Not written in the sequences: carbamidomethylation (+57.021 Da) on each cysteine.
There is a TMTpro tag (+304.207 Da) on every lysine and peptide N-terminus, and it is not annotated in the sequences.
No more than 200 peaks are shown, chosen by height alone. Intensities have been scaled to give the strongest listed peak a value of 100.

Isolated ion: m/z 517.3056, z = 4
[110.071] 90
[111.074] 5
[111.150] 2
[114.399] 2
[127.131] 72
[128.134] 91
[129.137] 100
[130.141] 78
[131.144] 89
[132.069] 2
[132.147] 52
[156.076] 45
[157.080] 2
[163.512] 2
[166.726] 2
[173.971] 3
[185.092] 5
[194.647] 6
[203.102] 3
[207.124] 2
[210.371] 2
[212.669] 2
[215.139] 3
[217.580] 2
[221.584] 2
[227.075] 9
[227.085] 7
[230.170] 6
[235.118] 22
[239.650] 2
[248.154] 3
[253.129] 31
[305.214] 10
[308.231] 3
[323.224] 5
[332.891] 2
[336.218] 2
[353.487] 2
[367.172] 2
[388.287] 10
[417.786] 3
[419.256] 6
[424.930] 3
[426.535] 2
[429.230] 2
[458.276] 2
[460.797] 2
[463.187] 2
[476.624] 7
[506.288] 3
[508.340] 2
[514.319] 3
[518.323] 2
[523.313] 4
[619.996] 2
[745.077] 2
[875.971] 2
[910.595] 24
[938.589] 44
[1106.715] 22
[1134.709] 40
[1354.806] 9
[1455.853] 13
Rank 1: NSKPVHTTILNPH (confidence 0.99)
Modified residues: only the fixed ones | Formula: C80[13C]14H154N22[15N]4O25 | Monoisotopic mass: 2065.1930 Da | Cleavages seen: 8 of 12 | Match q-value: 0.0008 | Taxon: Rattus norvegicus | Observed mass: 2065.193 Da | Specificity: one end was not made by the enzyme
What each peak is: 110.071 -> imm H; 111.074 -> imm H+i; 127.131 -> reporter; 128.134 -> reporter; 129.137 -> reporter; 130.141 -> reporter; 131.144 -> reporter; 132.147 -> reporter; 156.076 -> y1; 157.080 -> y1+i; 185.092 -> internal-TT-H2O; 203.102 -> internal-TT; 215.139 -> internal-TI; 235.118 -> y2-H2O; 253.129 -> y2; 305.214 -> intact tag; 367.172 -> y3; 419.256 -> b1; 458.276 -> b7^3; 460.797 -> b3-H2O^2; 506.288 -> b2; 910.595 -> a3; 938.589 -> b3; 1106.715 -> a5; 1134.709 -> b5; 1354.806 -> b7-H2O; 1455.853 -> b8-H2O

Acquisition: The sample was taken from Rattus norvegicus. Digestion protease: trypsin. Acquired on Orbitrap Exploris 480. These are deconvoluted peaks, so an ion of higher charge, the precursor included, can appear at its 1+ m/z.